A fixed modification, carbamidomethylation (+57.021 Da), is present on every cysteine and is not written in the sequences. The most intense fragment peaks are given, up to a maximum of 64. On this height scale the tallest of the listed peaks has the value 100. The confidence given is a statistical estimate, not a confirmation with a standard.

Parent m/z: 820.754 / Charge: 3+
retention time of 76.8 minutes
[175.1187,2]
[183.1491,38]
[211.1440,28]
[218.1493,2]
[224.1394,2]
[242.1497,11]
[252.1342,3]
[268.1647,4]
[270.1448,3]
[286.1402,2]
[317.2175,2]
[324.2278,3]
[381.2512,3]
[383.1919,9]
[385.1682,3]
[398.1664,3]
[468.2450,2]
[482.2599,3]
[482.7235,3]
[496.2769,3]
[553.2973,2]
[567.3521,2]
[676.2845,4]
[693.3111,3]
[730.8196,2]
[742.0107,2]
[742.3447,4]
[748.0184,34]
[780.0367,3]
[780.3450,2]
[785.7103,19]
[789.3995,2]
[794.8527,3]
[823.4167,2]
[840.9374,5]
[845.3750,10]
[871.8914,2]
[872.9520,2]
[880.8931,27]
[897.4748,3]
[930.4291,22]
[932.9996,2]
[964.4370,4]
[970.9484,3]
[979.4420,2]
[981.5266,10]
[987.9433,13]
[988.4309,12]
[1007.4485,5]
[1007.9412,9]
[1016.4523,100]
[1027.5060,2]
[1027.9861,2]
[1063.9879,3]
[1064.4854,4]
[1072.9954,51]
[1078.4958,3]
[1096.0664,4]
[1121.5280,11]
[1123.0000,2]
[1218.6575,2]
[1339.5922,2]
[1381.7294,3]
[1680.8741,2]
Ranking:
#1 [Acetyl]-NIDNPAIADIYTEHAHQVVVAK | 0.35
Measured neutral mass: 2459.240 Da
Labelled peaks: {"218.1493": "y2", "242.1497": "a2", "252.1342": "b2-H2O", "270.1448": "b2", "317.2175": "y3", "385.1682": "b3", "840.9374": "y15(2+)", "897.4748": "y16(2+)", "932.9996": "y17(2+)", "964.4370": "b17-H2O(2+)", "981.5266": "y18(2+)", "1096.0664": "y20(2+)", "1218.6575": "y11", "1381.7294": "y12", "1680.8741": "y15"}

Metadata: The material is from Mus musculus. Proteins were cut into peptides with trypsin. The experiment used HCD for fragmentation.